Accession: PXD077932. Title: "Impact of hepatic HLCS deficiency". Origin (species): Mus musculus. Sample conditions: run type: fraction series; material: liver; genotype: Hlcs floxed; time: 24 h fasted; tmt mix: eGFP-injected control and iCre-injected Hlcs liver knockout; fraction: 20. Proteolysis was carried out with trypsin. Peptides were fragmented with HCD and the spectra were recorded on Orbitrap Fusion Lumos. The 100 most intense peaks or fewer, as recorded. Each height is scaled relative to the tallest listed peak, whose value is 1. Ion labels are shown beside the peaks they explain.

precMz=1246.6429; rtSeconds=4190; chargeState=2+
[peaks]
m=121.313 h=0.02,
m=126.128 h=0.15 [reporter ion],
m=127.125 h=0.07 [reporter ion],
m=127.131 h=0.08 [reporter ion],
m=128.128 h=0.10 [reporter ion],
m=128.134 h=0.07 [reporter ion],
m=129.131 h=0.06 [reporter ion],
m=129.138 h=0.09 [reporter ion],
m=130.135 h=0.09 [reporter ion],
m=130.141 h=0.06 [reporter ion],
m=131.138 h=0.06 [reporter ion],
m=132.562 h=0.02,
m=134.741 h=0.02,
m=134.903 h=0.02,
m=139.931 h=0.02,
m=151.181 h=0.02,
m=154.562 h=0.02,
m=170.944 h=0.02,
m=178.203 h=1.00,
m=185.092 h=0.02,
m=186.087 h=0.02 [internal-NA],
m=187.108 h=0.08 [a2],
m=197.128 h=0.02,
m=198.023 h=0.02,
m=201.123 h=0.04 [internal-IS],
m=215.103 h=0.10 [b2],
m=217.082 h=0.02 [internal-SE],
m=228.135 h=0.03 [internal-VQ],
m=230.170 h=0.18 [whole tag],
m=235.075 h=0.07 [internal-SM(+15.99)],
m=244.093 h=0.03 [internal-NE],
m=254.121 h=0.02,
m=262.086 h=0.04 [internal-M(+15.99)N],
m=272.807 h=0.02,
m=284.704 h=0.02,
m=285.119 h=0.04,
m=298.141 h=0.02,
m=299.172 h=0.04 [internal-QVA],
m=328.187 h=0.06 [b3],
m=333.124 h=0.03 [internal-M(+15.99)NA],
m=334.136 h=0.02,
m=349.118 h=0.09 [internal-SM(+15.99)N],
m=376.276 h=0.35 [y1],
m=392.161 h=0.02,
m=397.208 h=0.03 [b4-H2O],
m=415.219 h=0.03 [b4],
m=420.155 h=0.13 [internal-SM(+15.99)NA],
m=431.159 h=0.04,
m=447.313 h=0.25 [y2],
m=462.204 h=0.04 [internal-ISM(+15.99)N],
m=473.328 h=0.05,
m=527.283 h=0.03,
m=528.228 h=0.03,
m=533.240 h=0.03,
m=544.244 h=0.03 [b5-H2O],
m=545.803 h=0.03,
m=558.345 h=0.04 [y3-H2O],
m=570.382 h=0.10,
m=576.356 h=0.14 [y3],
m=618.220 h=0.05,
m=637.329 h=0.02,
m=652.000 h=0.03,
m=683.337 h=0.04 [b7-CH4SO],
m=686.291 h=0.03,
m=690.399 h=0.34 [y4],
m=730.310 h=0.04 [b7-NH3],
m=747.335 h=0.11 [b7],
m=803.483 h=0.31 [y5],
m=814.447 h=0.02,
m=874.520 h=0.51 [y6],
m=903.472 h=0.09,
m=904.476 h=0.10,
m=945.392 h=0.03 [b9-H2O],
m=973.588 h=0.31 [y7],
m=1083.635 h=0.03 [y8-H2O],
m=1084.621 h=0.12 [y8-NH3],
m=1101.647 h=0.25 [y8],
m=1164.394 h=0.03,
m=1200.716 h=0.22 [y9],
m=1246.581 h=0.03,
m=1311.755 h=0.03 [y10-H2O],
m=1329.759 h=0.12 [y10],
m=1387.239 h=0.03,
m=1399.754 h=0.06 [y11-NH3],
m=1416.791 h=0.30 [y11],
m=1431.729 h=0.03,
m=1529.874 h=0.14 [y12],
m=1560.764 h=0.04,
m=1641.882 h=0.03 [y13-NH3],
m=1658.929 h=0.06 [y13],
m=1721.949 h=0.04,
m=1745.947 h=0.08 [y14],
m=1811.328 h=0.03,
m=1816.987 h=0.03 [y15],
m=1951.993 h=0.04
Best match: DVISM(+15.99)NASELSEVQVALNEAK(+229.16) (prob. 99%)
PTMs: oxidation on M5 and a TMT 6/10/11-plex tag on K21
Theoretical neutral mass: 2491.2679 Da
Mass error: +1.4 ppm
Bonds covered: 18 of 20